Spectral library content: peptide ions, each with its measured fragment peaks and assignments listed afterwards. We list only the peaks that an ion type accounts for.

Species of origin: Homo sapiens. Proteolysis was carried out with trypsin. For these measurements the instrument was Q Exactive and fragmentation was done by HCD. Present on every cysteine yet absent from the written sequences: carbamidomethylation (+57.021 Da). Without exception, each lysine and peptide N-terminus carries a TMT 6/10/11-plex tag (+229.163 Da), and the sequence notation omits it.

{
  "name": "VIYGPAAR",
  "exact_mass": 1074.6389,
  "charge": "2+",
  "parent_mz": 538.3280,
  "peaks": [[112.088, 6, "imm R-NH3"], [136.076, 18, "imm Y"], [158.093, 11, "y1-NH3"], [175.119, 42, "y1"], [226.120, 8, "int GPA"], [229.131, 8, "y2-NH3"], [230.171, 100, "cleaved tag"], [297.156, 4, "int GPAA"], [301.244, 28, "a1"], [329.240, 33, "b1"], [397.220, 10, "y4-NH3"], [414.249, 4, "y4"], [414.330, 4, "a2"], [442.323, 25, "b2"], [454.242, 14, "y5-NH3"], [471.269, 9, "y5"], [605.387, 18, "b3"], [617.306, 5, "y6-NH3"], [634.333, 16, "y6"], [662.409, 43, "b4"], [747.417, 28, "y7"], [802.505, 7, "a6"], [830.503, 11, "b6"]]
}
Estimated probability: 0.99

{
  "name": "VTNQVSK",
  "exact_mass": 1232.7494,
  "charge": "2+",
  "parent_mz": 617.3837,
  "peaks": [[230.171, 100, "cleaved tag"], [301.244, 16, "a1"], [329.239, 23, "b1"], [344.159, 2, "int TNQ"], [376.276, 22, "y1"], [430.286, 7, "b2"], [463.309, 22, "y2"], [544.332, 8, "b3"], [562.376, 11, "y3"], [608.374, 5, "precursor-H2O^2"], [608.870, 13, "precursor-NH3^2"], [644.395, 5, "a4"], [672.391, 18, "b4"], [690.435, 5, "y4"], [771.458, 12, "b5"], [787.457, 2, "y5-NH3"], [804.477, 8, "y5"], [858.488, 5, "b6"], [888.496, 2, "y6-NH3"], [905.526, 21, "y6"]]
}
Estimated probability: 0.99